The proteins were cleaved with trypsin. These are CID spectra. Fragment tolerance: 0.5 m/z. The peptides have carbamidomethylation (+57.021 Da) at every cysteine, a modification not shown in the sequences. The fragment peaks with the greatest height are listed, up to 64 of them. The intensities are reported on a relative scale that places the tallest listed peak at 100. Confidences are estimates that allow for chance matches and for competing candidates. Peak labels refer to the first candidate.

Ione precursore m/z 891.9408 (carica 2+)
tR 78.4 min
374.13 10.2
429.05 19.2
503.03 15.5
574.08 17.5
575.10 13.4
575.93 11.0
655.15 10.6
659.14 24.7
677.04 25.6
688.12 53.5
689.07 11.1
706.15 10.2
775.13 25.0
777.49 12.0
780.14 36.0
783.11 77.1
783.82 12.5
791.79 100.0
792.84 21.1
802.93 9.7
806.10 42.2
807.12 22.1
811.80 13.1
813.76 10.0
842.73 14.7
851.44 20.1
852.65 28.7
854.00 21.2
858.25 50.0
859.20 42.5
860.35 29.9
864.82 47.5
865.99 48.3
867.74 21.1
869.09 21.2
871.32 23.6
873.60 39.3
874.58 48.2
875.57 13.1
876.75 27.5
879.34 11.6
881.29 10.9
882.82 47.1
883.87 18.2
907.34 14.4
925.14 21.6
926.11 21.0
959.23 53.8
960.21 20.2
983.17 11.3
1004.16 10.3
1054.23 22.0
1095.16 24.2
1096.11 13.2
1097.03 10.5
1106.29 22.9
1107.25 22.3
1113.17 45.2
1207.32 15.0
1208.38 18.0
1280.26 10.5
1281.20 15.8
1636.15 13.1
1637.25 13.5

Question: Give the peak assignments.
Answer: y_3 +QVK at 374.13, y_4 +E at 503.03, y_5 +A at 574.08, y_6 +N at 688.12, y_8 +GL at 858.25, y_9 +T at 959.23, y_10 +F at 1106.29, y_11 +T at 1207.32, y_14 2+ +GM[Oxidation]F at 780.14, b_4 at 429.05, b_6 +FT at 677.04, b_8 +FT at 925.14, b_10 +GL at 1095.16, b_12 +NA at 1280.26, b_6-H2O at 659.14, b_7-H2O at 806.10, precursor-H2O 2+ at 882.82, y_6 isotope at 689.07, y_9 isotope at 960.21, b_10 isotope at 1096.11

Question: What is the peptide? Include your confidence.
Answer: [Gln->pyro-Glu]-QIGM[Oxidation]FTFTGLNAEQVK, confident

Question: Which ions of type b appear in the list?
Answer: b4, b6, b8, b10 and b12.